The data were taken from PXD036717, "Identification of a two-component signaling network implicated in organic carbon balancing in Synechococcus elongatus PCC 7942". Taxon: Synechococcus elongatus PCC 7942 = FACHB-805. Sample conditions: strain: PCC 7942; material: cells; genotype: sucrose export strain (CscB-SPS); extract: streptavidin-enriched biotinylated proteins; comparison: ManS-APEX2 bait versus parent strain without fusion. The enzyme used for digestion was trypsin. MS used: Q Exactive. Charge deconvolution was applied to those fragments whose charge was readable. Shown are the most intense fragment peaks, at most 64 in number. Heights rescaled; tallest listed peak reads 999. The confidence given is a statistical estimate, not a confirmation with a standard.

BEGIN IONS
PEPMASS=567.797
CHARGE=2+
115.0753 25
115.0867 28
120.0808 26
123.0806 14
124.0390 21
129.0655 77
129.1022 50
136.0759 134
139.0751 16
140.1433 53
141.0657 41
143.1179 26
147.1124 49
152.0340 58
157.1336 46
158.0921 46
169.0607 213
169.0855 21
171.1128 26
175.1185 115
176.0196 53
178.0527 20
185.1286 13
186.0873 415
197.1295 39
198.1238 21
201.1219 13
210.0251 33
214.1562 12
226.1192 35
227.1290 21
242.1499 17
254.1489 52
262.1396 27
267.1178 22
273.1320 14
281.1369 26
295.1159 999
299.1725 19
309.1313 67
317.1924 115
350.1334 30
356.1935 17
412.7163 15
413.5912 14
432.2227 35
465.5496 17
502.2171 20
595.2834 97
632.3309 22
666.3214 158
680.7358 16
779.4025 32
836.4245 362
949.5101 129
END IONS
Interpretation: GQLGLAYDAAR
Est. probability: 99%
Modified residues: none
Elemental formula: C49H79N15O16
Monoisotopic mass: 1133.5829 Da
Intensity explained: 50%
Bond coverage: 8 of 10
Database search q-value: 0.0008
Source protein: TPR repeat-containing protein Synpcc7942_0270 (Synpcc7942_0270, P42460)
Protein's organism: Synechococcus elongatus
Neutral mass: 1133.579 Da
Order taken from the database: G1-Q2
Interpreted peaks: immonium Y = 136.0759; int. LG-CO = 143.1179; int. LA-CO = 157.1336; a2 = 158.0921; b2-NH3 = 169.0607; int. LG = 171.1128; y1 = 175.1185; int. LA = 185.1286; b2 = 186.0873; int. QL-CO = 214.1562; int. QL = 242.1499; b3 = 299.1725; y3 = 317.1924; int. AYD = 350.1334; b4 = 356.1935; y4 = 432.2227; y5 = 595.2834; y6 = 666.3214; y7 = 779.4025; y8 = 836.4245; y9 = 949.5101